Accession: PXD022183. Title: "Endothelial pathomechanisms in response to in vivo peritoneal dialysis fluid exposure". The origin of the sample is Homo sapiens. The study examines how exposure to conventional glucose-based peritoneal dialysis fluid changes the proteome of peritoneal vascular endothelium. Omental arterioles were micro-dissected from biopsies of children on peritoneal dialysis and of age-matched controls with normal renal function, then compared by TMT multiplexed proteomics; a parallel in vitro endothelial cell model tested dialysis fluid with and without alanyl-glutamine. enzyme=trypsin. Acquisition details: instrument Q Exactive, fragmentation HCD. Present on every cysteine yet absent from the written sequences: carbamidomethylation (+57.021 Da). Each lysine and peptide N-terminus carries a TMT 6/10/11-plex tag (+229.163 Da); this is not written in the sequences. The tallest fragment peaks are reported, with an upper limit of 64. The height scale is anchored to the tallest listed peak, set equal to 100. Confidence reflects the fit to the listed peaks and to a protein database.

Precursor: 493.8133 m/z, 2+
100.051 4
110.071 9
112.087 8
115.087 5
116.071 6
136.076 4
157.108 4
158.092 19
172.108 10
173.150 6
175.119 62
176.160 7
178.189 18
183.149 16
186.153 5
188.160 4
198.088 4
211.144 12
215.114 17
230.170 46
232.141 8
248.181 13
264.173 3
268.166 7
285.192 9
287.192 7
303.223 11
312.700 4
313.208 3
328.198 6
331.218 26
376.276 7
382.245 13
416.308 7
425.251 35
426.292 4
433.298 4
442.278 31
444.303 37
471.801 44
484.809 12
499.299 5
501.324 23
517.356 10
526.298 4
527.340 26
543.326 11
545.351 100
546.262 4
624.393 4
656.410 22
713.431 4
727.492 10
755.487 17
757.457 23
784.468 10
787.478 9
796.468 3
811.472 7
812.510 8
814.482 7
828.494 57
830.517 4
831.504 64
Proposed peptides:
1. TLTPLGR (confidence 98%)
PTMs: only the fixed ones | Calculated mass: 985.6123 Da | Explained intensity: 59% | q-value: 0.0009 | From protein: Serine/threonine-protein phosphatase PGAM5, mitochondrial (PGAM5, Q96HS1) | Location: 119-125 | Organism: Homo sapiens | Measured neutral mass: 985.612 Da | Order not shown by the fragments: P4-L5
Peak assignments:
  112.087 Imm-R-NH3
  157.108 y1-H2O
  158.092 y1-NH3
  175.119 y1
  183.149 int PL-CO
  211.144 int PL
  215.114 y2-NH3
  230.170 intact tag
  232.141 y2
  268.166 int PLG
  303.223 a1
  328.198 y3-NH3
  331.218 b1
  416.308 a2
  425.251 y4-NH3
  426.292 b2-H2O
  442.278 y4
  444.303 b2
  484.809 prec-H2O++
  517.356 a3
  526.298 y5-NH3
  527.340 b3-H2O
  543.326 y5
  545.351 b3
  624.393 b4-H2O
  656.410 y6
  727.492 a5
  755.487 b5
  812.510 b6